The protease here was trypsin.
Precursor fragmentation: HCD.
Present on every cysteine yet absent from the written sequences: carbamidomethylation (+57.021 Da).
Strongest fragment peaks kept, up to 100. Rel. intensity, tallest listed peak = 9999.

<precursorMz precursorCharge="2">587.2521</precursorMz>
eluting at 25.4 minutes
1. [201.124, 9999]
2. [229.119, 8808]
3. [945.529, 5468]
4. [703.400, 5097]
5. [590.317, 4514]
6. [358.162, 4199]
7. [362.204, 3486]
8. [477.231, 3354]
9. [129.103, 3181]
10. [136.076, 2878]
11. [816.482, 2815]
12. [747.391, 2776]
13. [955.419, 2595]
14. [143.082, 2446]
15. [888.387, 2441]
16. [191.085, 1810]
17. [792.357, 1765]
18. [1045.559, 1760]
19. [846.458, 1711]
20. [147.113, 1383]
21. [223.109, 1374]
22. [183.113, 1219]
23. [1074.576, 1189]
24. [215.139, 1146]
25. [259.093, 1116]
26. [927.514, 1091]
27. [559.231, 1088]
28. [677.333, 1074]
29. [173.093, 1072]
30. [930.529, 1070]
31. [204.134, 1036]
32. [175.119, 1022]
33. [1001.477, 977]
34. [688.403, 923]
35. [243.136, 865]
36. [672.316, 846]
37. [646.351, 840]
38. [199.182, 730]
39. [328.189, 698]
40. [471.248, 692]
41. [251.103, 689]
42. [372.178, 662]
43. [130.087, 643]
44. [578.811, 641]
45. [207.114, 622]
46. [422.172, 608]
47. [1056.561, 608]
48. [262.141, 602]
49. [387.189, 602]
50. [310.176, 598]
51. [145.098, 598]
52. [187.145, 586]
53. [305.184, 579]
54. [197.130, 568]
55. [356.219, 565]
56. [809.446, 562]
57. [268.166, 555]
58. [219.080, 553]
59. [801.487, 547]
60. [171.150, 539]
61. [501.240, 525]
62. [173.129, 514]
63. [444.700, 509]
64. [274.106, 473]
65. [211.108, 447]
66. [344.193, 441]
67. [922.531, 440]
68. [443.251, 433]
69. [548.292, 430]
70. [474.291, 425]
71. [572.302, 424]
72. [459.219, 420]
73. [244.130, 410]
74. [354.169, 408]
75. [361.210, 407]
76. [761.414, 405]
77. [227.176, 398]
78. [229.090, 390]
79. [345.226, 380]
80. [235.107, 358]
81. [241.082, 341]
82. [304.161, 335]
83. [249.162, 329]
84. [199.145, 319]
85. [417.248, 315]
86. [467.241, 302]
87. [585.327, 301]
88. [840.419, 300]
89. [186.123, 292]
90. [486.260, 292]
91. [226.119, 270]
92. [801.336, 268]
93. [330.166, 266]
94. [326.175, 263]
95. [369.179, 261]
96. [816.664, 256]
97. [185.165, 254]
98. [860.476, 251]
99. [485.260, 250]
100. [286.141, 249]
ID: SMYDEMIER
Match probability: 90%
PTMs: none; Elemental formula: C48H76N12O18S2; Calculated mass: 1172.4842 Da; Mass error: +4.6 ppm; Intensity explained: 11%; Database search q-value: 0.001
Peak identities: y1 = 175.119, y2 = 304.161, y3 = 417.248, y4 = 548.292, y5 = 677.333, y6 = 792.357, y7 = 955.419, b2 = 219.080, y5-H2O++ = 330.166, a2 = 191.085, imm. Y = 136.076
Further peaks fit a co-eluting peptide: VEEIIIDGTGK [z=2] - y1 = 147.113, y2 = 204.134, b2 = 229.119, y3 = 305.184, b3 = 358.162, y4 = 362.204, b4 = 471.248, y5 = 477.231, y6 = 590.317, y7 = 703.400, y8 = 816.482, y9 = 945.529, y10 = 1074.576